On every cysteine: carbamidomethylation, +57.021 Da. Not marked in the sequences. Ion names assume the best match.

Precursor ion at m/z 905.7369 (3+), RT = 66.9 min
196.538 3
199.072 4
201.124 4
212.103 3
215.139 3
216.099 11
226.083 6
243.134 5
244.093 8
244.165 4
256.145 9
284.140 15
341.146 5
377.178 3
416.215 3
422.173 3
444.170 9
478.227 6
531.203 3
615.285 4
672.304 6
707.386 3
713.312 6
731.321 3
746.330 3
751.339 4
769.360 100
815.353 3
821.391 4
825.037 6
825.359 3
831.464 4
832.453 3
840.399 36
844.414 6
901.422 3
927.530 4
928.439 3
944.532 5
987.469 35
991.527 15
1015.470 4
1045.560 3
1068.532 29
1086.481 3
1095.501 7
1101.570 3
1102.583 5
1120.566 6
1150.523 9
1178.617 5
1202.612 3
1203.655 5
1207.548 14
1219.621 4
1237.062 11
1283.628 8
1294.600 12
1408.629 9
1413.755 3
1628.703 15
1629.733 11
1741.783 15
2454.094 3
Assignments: 377.18 [y3]; 478.23 [y4]; 615.29 [y5]; 672.30 [y6]; 769.36 [y7]; 840.40 [y8]; 987.47 [y9]; 1150.52 [y10]; 1207.55 [y11]; 1294.60 [y12]; 1408.63 [y13]; 1628.70 [y15]; 1741.78 [y16]; 244.09 [b2]; 341.15 [b3]; 751.34 [y7-18]; 1086.48 [y20-17^2]; 2454.09 [y22-18]; 226.08 [b2-18]; 216.10 [a2]; 201.12 [int SI]; 256.15 [int PW-28]; 284.14 [int PW]; 444.17 [int PWC]; 531.20 [int PWCS]; 731.32 [int PWCSSI]
Peptide: NEPWCSSILGYNSGYFAPGHTSDR
ID confidence: very strong
Formula: C119H167N33O39S; Monoisotopic mass: 2714.1820 Da; Precursor error: +2.5 ppm; Matched intensity: 63%; Backbone bonds with an ion: 15 of 23; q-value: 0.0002; Protein: beta-glucosidase (SMACR_02293, A0A8S8ZHS7); Precursor neutral mass: 2714.189 Da; Residues whose order the peaks leave open: N1-E2, W4-I8, G10-Y11, S22-R24

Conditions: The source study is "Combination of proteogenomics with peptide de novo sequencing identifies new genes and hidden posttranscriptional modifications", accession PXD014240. Sampled organism(s): Sordaria macrospora. Protease for the digest: trypsin.